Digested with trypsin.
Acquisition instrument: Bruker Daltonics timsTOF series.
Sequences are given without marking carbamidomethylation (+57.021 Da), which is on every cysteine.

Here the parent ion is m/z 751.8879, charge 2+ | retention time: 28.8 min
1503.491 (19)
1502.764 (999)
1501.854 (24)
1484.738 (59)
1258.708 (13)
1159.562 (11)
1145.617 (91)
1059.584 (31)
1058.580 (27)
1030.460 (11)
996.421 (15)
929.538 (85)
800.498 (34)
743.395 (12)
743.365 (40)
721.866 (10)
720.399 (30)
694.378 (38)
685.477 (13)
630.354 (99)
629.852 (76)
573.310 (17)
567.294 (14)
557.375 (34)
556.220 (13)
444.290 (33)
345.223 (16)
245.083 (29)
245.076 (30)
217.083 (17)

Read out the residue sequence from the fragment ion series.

The precursor is at m/z 751.8879, its charge is 2+, and its neutral mass is 1501.761 Da.

y series from the C-terminal end, starting value H2O + H+ (19.018):
y? 345.223: +326.205 = a stretch that the mass alone does not identify
y? 444.290: +99.067 = V
y? 557.375: +113.085 = L/I
y? 685.477: +128.102 = K
y? 800.498: +115.021 = D
y? 929.538: +129.040 = E
y? 1058.580: +129.042 = E
y? 1145.617: +87.037 = S
y? 1258.708: +113.091 = L/I
From the last y ion to the whole peptide (MH+): 244.06 = perhaps D + E (order unknown)

Result: {244.06}LSEEDKLV{326.205}, incomplete where a mass is shown. Read L as L or I.

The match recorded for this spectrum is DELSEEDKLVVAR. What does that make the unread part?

244.06 = DE (calculated 244.070)
326.205 = VAR (calculated 326.207)
The whole peptide comes to 1501.762 Da, against 1501.761 measured.

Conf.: 99%
What each peak is:
y3: 345.223
y4: 444.290
y5: 557.375
y6: 685.477
y7: 800.498
y8: 929.538
y9: 1058.580
y10: 1145.617
y10^2+: 573.310
y11: 1258.708
y11^2+: 629.852
y12^2+: 694.378
b2: 245.076
b5-18: 556.220
a2: 217.083
p-17^2+: 743.365
p: 1502.764
y11^2+ M+1: 630.354
y9 M+1: 1059.584